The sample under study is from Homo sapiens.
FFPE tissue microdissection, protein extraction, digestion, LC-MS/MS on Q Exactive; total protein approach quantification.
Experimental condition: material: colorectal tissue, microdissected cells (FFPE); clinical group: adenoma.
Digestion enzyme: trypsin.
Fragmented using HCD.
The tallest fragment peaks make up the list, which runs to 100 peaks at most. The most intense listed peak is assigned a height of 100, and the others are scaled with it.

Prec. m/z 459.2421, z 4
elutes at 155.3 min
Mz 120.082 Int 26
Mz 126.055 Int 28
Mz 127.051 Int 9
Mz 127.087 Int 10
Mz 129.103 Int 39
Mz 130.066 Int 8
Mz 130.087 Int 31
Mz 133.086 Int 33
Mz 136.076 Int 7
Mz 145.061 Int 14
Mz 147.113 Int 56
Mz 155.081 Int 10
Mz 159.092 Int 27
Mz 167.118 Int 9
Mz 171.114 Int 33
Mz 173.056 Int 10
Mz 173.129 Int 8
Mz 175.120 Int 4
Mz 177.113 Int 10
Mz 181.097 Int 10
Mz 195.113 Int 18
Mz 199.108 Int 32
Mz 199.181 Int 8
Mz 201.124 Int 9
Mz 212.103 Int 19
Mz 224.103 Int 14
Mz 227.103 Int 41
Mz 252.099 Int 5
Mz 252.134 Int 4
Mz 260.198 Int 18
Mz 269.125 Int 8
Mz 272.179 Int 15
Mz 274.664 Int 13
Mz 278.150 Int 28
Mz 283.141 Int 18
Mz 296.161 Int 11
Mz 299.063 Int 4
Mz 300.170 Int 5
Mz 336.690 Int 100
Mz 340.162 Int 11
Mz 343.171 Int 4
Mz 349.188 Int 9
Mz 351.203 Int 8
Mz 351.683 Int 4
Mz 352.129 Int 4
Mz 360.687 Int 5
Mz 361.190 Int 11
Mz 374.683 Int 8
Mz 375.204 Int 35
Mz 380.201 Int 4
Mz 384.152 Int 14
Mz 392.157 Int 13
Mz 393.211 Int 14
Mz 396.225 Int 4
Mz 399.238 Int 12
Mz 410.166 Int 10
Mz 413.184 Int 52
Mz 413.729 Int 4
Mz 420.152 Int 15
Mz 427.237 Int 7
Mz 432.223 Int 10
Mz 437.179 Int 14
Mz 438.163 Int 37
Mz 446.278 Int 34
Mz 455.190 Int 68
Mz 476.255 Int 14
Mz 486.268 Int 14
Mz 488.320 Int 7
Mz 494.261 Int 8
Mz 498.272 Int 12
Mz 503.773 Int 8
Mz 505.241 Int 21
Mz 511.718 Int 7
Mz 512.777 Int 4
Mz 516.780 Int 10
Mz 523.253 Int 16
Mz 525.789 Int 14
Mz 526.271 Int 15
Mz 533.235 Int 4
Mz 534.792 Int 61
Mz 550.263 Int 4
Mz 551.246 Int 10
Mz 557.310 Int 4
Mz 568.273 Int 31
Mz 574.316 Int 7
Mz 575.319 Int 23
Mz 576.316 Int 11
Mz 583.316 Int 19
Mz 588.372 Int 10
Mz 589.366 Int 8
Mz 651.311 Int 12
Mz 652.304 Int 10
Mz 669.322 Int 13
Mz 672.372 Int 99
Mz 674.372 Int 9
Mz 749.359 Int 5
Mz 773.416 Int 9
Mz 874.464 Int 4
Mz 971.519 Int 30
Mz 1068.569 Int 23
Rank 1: DGPNALTPPPTTPEWIK (confidence 99%)
PTMs: none; Mass error: +4.6 ppm; Source protein: Sodium/potassium-transporting ATPase subunit alpha-1 (ATP1A1, P05023); Protein positions: 75-91; Protein's organism: Homo sapiens
Peaks accounted for: 127.087 = int GP-CO | 129.103 = y1-H2O | 130.087 = y1-NH3 | 145.061 = a2 | 147.113 = y1 | 155.081 = int GP | 159.092 = immonium W | 167.118 = int PP-CO | 171.114 = int TP-CO | 173.056 = b2 | 181.097 = int TP-H2O | 195.113 = int PP | 199.108 = int TP | 212.103 = int PN | 227.103 = int PE | 252.099 = b3-H2O | 260.198 = y2 | 269.125 = int GPN | 272.179 = int WI-CO | 278.150 = int TPP-H2O | 283.141 = int PNA | 296.161 = int TPP | 300.170 = int WI | 336.690 = y5++ | 340.162 = int GPNA | 384.152 = b4 | 393.211 = int TPPP | 396.225 = int PNAL | 413.184 = int PEW | 437.179 = b5-H2O | 438.163 = b5-NH3 | 446.278 = y3 | 455.190 = b5 | 486.268 = y8++ | 494.261 = int PPPTT | 525.789 = y9-H2O++ | 526.271 = y9-NH3++ | 534.792 = y9++ | 550.263 = b6-H2O | 551.246 = b6-NH3 | 557.310 = y4-H2O | 568.273 = b6 | 574.316 = y10-H2O++ | 575.319 = y4 | 583.316 = y10++ | 651.311 = b7-H2O | 669.322 = b7 | 672.372 = y5 | 773.416 = y6 | 874.464 = y7 | 971.519 = y8 | 1068.569 = y9